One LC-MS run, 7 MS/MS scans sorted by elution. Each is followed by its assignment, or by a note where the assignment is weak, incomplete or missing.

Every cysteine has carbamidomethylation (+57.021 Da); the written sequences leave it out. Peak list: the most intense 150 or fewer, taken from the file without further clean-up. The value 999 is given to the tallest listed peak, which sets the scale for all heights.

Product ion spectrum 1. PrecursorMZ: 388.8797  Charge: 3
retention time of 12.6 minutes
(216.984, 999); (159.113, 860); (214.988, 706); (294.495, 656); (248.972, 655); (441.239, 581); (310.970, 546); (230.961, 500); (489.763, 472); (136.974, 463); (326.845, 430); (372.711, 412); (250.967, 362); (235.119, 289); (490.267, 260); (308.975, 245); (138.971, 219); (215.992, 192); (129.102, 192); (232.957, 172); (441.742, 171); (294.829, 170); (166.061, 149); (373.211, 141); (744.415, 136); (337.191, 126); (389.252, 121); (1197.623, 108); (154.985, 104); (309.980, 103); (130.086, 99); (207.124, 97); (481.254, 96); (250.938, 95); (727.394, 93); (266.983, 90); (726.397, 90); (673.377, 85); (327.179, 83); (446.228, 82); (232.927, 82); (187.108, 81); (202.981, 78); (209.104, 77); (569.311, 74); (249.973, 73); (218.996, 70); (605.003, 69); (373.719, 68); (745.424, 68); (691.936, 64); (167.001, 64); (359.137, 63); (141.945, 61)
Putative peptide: SVPHASASRPR, probability 0.85
Formula: C48H81N19O15
Peak identities: 159.113 = a2, 294.495 = y8^3, 441.239 = y8^2, 489.763 = y9^2, 326.845 = y9^3, 372.711 = y7^2, 490.267 = y9^2 isotope, 441.742 = y8^2 isotope, 294.829 = y8^3 isotope, 373.211 = y7^2 isotope, 744.415 = y7, 337.191 = y6^2, 481.254 = y9-17^2, 727.394 = y7-17, 726.397 = y7-18, 673.377 = y6, 327.179 = y9^3 isotope, 187.108 = b2, 745.424 = y7 isotope

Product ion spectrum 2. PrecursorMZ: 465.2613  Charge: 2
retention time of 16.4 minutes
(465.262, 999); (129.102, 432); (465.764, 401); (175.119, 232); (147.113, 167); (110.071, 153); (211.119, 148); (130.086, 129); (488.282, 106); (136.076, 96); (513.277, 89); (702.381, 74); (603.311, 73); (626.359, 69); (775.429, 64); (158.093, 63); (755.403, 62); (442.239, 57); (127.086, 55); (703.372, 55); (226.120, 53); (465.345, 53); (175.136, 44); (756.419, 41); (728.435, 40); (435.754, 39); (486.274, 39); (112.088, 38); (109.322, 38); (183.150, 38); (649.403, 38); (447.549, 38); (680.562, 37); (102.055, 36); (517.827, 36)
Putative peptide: ARVDALER, probability 0.99
Formula: C38H68N14O13
Peak identities: 465.262 = p^2, 465.764 = p^2 isotope, 175.119 = y1, 211.119 = b2-17, 488.282 = y4, 513.277 = b5, 702.381 = y6, 603.311 = y5, 626.359 = b6, 158.093 = y1-17, 755.403 = b7, 442.239 = b4, 112.088 = immonium R-17, 102.055 = immonium E

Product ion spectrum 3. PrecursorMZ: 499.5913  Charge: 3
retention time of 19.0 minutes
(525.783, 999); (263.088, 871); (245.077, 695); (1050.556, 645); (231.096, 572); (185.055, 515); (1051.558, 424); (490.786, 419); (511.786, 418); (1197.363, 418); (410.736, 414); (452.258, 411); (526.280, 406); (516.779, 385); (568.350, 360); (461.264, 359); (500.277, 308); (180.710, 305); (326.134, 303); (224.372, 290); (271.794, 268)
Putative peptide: KVVVHQETEIADE, probability 0.85
Formula: C64H105N17O24
Peak identities: 525.783 = b9^2, 263.088 = y2, 245.077 = y2-18, 1050.556 = b9, 231.096 = internal-ET, 1051.558 = b9 isotope, 410.736 = b7^2, 452.258 = b8-18^2, 526.280 = b9^2 isotope, 516.779 = b9-18^2, 461.264 = b8^2

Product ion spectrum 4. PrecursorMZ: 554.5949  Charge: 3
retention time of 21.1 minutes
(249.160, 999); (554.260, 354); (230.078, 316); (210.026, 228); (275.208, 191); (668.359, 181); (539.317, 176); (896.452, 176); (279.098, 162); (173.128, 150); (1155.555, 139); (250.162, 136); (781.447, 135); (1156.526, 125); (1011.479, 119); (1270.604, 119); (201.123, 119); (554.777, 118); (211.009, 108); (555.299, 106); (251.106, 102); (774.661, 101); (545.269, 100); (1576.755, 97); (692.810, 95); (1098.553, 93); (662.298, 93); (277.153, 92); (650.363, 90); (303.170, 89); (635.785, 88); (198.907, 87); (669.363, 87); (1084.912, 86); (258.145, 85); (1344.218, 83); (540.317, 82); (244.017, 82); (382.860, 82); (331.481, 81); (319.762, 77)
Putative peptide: YINDGSDDLETYKK selected as M+1, probability 0.99
Formula: C72H109N17O28
Peak identities: 249.160 = a2, 554.260 = p^3, 230.078 = internal-ND, 275.208 = y2, 668.359 = y5, 539.317 = y4, 896.452 = y7, 1155.555 = y10, 250.162 = a2 isotope, 781.447 = y6, 1011.479 = y8, 1270.604 = y11, 692.810 = y12^2, 277.153 = b2, 650.363 = y5-18, 635.785 = y11^2, 669.363 = y5 isotope, 540.317 = y4 isotope

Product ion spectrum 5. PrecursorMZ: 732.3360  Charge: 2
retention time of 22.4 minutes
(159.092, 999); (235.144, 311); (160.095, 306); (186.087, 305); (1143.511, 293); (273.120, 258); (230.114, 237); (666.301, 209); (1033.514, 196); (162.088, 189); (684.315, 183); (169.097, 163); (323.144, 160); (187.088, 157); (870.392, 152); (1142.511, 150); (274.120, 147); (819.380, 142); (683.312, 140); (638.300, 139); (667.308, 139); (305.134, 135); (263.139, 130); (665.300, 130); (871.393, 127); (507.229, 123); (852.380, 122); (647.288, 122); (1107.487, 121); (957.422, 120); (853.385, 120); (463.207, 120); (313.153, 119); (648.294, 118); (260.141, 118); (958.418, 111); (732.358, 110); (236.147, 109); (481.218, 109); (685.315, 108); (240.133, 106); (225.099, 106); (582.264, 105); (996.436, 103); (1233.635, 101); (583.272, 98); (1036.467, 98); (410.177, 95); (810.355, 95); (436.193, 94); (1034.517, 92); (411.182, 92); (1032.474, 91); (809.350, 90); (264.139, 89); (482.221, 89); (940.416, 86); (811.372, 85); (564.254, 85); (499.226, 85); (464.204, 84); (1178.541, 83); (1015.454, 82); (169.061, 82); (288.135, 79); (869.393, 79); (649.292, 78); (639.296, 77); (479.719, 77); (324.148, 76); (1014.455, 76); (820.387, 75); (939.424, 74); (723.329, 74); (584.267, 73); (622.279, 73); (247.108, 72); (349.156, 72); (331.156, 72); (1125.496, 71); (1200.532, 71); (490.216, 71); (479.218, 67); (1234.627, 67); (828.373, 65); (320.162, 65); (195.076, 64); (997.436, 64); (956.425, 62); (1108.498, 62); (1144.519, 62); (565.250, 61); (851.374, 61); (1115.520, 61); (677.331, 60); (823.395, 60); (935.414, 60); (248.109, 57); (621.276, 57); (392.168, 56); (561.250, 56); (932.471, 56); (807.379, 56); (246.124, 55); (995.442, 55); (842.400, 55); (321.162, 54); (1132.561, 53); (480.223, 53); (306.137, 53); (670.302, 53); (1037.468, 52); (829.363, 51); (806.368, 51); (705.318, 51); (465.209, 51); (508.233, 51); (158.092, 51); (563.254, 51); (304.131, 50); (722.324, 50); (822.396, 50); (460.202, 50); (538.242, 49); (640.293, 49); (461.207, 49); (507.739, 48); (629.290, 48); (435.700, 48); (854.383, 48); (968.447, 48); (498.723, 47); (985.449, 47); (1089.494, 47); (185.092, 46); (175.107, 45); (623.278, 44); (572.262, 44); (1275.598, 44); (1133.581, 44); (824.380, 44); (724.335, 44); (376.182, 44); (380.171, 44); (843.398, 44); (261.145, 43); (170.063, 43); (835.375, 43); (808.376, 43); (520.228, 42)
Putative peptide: STPAATEEAVMNDK, probability 0.90
Formula: C59H98N16O25S
Peak identities: 638.300 = y12^2, 507.229 = y4, 1107.487 = y10, 1036.467 = y9, 1178.541 = y11, 723.329 = p-18^2, 1108.498 = y10 isotope, 677.331 = y6, 935.414 = y8, 1037.468 = y9 isotope, 806.368 = y7, 508.233 = y4 isotope, 629.290 = y12-18^2, 1089.494 = y10-18, 1275.598 = y12, 376.182 = y3

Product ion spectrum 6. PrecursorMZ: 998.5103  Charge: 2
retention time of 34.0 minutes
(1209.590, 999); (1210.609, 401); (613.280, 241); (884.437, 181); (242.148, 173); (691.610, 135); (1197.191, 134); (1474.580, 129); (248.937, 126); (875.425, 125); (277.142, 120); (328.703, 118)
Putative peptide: LQTTTEIPIDGTIYDTSK, probability 0.60
Peak identities: 1209.590 = y11, 613.280 = y5, 884.437 = y8, 242.148 = b2

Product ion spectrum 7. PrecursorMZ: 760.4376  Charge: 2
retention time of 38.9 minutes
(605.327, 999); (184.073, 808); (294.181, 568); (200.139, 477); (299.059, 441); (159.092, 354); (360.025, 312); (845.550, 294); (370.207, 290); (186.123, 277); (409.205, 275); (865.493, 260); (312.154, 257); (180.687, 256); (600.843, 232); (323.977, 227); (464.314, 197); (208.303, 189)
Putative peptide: AKNVQIFLPVDFK selected as M+1, probability 0.80
Peak identities: 605.327 = y5, 294.181 = y2, 200.139 = b2, 409.205 = y3, 865.493 = y7, 312.154 = internal-PVD

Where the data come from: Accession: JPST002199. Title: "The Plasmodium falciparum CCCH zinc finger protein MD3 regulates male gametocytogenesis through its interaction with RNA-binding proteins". Experimental condition: organism: Plasmodium falciparum. Proteolysis was carried out with trypsin. Method used for fragmentation: HCD.